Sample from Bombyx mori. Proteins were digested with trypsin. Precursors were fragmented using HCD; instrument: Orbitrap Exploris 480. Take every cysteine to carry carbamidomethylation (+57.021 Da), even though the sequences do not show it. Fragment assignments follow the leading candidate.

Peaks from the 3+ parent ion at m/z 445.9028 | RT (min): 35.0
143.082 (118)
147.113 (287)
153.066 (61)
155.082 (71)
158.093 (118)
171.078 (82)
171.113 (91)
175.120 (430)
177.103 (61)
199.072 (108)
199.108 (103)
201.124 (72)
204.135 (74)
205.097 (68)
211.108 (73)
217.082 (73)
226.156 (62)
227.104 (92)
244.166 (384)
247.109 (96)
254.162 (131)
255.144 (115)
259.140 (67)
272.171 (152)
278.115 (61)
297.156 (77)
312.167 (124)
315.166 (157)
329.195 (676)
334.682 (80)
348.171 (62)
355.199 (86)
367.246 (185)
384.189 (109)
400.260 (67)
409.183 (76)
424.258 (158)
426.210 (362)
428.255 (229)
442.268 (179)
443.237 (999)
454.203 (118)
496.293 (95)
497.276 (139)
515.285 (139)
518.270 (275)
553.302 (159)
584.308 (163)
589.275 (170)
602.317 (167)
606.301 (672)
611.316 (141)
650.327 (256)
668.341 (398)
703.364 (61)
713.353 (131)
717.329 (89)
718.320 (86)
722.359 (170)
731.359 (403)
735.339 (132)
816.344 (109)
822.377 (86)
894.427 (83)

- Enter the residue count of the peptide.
  It contains 12 residues.

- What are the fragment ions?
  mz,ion
147.113,y1
175.120,b3-18^2
226.156,y2-18
244.166,y2
254.162,b2
297.156,b5-18^2
334.682,y6^2
367.246,b3
424.258,y4-18
442.268,y4
496.293,b4
553.302,y5-18
611.316,b5
650.327,b6-18
668.341,b6
894.427,b8

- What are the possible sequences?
  1. RPLEDGPEPTPK - 99%
Probably co-isolated: KGELSSEYNGPR (3+), giving y2 272.171, b3 315.166, y3 329.195, b4 428.255, y4 443.237, b5 515.285, b6 602.317, y5 606.301, b7 731.359, y6 735.339, y7 822.377